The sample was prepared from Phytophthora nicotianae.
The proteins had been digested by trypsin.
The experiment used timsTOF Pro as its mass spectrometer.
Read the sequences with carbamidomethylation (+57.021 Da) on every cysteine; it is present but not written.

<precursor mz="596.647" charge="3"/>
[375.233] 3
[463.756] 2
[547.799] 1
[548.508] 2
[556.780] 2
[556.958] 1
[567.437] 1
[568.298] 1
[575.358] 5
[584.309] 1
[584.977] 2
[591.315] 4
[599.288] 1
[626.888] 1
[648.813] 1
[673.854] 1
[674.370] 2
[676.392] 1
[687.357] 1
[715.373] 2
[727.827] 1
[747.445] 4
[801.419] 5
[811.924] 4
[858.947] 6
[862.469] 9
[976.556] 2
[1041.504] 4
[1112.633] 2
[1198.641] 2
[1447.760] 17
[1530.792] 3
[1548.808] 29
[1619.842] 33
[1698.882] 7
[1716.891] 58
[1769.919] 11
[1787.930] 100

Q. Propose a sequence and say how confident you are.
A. {"APATTFSHLDATTVLSR": "99%"}

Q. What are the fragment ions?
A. 375.233 y3; 575.358 y5; 676.392 y6; 747.445 y7; 862.469 y8; 673.854 y12²⁺; 1447.760 y13; 1548.808 y14; 1619.842 y15; 1716.891 y16; 858.947 y16²⁺; 1041.504 b10; 556.780 b11²⁺; 547.799 y10-H2O²⁺; 591.315 y11-H2O²⁺; 715.373 y13-H2O²⁺; 1530.792 y14-H2O; 801.419 y15-H2O²⁺; 1698.882 y16-H2O; 648.813 b13-H2O²⁺; 1787.930 p

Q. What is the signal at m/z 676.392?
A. The peak at m/z 676.392 belongs to y6, i.e. the last 6 residues (TTVLSR), charge 1+.

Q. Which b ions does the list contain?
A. b10 and b11.

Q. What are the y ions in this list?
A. y3, y5, y6, y7, y8, y12, y13, y14, y15 and y16.